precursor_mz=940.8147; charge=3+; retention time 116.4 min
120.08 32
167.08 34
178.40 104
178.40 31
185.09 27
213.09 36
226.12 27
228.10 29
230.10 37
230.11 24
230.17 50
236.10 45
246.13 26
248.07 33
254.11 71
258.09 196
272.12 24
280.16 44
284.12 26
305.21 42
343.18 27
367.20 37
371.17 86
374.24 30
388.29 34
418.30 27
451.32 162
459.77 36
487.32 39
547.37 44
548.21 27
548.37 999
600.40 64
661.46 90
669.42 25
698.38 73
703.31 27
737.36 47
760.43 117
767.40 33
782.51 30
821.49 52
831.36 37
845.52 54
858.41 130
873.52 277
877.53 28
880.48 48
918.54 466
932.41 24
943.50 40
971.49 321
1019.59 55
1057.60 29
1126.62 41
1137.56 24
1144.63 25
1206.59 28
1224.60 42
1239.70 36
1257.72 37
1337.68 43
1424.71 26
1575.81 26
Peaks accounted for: int(PS-H2O) at 167.08; int(PS) at 185.09; int(PC[Carbamidomethyl]-CO) at 230.10; int(QT) at 230.11; int(SC[Carbamidomethyl]) at 248.07; int(PSS-H2O) at 254.11; int(PC[Carbamidomethyl]) at 258.09; int(PSS) at 272.12; cleaved tag at 305.21; int(C[Carbamidomethyl]LP) at 371.17; y1 at 451.32; y5++ at 459.77; b2-H3PO4 at 487.32; y2 at 548.37; b3-H3PO4 at 600.40; y3 at 661.46; b3 at 698.38; b4-H3PO4 at 760.43; y4 at 821.49; b4 at 858.41; b5-H3PO4 at 873.52; y5 at 918.54; a5 at 943.50; b5 at 971.49; y6 at 1019.59; b7-H3PO4 at 1057.60; b7-H2O at 1137.56; b8-H3PO4 at 1144.63; b8-H2O at 1224.60; b9-H3PO4 at 1257.72; b9-H2O at 1337.68; b10-H2O at 1424.71; b12-H3PO4 at 1575.81
Likeliest peptide: [TMTpro]-S[Phospho]LLC[Carbamidomethyl]LPSSISC[Carbamidomethyl]AQTPC[Carbamidomethyl]IPK[TMTpro] (0.99)
Modifications: a TMTpro tag on the N-terminus, phosphorylation on S1, carbamidomethylation on C4, carbamidomethylation on C11, carbamidomethylation on C16 and a TMTpro tag on K19; Precursor mass error: -2.1 ppm; Backbone bonds with an ion: 9 of 18; Protein: Pro-interleukin-16 (IL16, Q14005); Location: 1001-1019; Neutral mass: 2819.422 Da; Order not fixed by the main ion series: S1-L3, P6-Q13

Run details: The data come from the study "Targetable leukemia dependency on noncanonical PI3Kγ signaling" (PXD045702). Sample source (organism): Homo sapiens. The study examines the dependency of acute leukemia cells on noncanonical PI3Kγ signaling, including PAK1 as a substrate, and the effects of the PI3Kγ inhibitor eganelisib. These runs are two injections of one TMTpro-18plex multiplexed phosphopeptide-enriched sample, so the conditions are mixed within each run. Experimental condition: extract: phosphopeptide enrichment (Fe-NTA). Cleavage enzyme: trypsin. Mass spectrometer Orbitrap Fusion Lumos, fragmentation HCD.